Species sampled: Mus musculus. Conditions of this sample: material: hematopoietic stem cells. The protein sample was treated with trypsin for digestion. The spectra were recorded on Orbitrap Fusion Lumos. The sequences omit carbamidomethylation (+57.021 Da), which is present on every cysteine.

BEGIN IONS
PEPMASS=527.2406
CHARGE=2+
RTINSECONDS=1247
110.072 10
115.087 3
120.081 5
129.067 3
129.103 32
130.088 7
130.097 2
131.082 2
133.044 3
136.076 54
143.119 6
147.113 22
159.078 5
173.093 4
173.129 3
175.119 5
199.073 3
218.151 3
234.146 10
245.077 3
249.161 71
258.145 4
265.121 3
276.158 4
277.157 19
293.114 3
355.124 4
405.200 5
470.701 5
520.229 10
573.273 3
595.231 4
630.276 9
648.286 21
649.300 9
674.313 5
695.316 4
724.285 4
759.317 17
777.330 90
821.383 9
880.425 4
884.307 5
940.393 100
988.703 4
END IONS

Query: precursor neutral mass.
Computed: 1052.467 Da. Method: (m/z − 1.00728) × 2.

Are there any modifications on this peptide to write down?
The answer is no.

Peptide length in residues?
Number of residues: 8.

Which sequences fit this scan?
IYEQDEEK (0.99)

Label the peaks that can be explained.
129.103: y1-H2O | 130.088: y1-NH3 | 136.076: imm Y | 147.113: y1 | 245.077: DE internal | 249.161: a2 | 258.145: y2-H2O | 265.121: YE-CO internal | 276.158: y2 | 277.157: b2 | 293.114: YE internal | 405.200: y3 | 470.701: y7++ | 520.229: y4 | 630.276: y5-H2O | 648.286: y5 | 759.317: y6-H2O | 777.330: y6 | 940.393: y7

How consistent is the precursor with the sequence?
The theoretical m/z is 527.2404, which gives an error of +0.4 ppm.

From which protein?
Glyoxalase domain-containing protein 4 (Glod4, Q9CPV4), residues 163 to 170.

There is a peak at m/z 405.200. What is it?
It is y3 at m/z 405.200: the last 3 residues (EEK), charge 1+.

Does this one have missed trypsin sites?
Missed cleavages: none.